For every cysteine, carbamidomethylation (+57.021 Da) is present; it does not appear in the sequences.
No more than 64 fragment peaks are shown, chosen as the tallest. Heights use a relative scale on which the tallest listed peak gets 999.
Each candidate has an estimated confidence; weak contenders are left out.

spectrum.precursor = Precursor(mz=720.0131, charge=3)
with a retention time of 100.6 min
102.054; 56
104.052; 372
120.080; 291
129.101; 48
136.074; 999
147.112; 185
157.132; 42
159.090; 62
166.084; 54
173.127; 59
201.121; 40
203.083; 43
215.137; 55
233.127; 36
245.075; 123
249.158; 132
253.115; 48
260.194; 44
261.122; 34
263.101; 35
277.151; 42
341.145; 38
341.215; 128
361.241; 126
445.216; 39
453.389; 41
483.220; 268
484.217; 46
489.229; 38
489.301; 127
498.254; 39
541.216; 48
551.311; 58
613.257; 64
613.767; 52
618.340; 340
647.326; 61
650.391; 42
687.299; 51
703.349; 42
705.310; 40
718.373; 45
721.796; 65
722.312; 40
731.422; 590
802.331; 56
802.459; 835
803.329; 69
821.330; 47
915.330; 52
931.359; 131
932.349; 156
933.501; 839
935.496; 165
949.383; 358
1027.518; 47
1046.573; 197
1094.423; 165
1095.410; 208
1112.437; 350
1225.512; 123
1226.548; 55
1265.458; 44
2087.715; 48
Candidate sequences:
  QLSNDFDEYIMAIEQTIK, probability 99%
Modifications: none
Monoisotopic mass: 2157.0300 Da
Explained intensity: 79%
Cleavages seen: 11 of 17
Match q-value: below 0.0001
From protein: Complement C3 (C3, P01024)
Residues: 1553-1570
Species: Homo sapiens
Fragment assignments: E immonium (102.054); M immonium (104.052); F immonium (120.080); y1-H2O (129.101); Y immonium (136.074); y1 (147.112); int. LS-CO (173.127); int. LS (201.121); int. MA (203.083); int. TI (215.137); int. DE (245.075); int. YI-CO (249.158); y2 (260.194); int. DF (263.101); int. YI (277.151); y3 (361.241); y4 (489.301); b5-NH3 (541.216); y5 (618.340); b6-H2O (687.299); b6 (705.310); y6 (731.422); b7-H2O (802.331); y7 (802.459); b8-H2O (931.359); b8-NH3 (932.349); y8 (933.501); b8 (949.383); y9 (1046.573); b9-H2O (1094.423); b9-NH3 (1095.410); b9 (1112.437); b10 (1225.512)

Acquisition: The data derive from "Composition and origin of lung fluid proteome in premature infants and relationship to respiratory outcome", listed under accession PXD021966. The origin of the sample is Homo sapiens. The digesting enzyme was trypsin. Instrument: Q Exactive (fragmentation by HCD).